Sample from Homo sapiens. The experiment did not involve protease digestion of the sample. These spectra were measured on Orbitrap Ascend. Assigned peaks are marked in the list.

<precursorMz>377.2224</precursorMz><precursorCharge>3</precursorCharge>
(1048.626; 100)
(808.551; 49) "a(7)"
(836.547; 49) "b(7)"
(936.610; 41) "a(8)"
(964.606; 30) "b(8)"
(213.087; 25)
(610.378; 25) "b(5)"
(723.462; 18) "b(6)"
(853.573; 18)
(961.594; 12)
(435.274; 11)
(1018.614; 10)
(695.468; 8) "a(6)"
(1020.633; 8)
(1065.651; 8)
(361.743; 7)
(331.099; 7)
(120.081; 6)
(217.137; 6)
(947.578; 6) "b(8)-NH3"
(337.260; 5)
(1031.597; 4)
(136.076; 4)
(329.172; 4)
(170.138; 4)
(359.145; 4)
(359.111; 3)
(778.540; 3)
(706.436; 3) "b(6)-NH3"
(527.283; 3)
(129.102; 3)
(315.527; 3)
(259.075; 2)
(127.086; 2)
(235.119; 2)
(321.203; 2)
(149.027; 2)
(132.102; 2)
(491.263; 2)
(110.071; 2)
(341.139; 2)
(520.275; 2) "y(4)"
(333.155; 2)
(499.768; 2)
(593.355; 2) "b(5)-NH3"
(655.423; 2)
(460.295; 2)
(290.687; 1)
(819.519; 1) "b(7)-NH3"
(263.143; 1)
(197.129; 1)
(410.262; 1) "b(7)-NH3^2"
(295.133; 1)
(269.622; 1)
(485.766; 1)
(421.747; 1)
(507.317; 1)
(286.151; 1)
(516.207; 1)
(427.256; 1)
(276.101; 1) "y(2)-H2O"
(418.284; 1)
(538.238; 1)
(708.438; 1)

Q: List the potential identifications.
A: SPRLRLLQM[+15.9949] - 0.95

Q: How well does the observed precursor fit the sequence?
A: The computed m/z is 377.2219; the error is therefore +1.4 ppm.

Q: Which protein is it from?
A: 11-beta-hydroxysteroid dehydrogenase type 2 (HSD11B2, P80365), residues 129 to 137.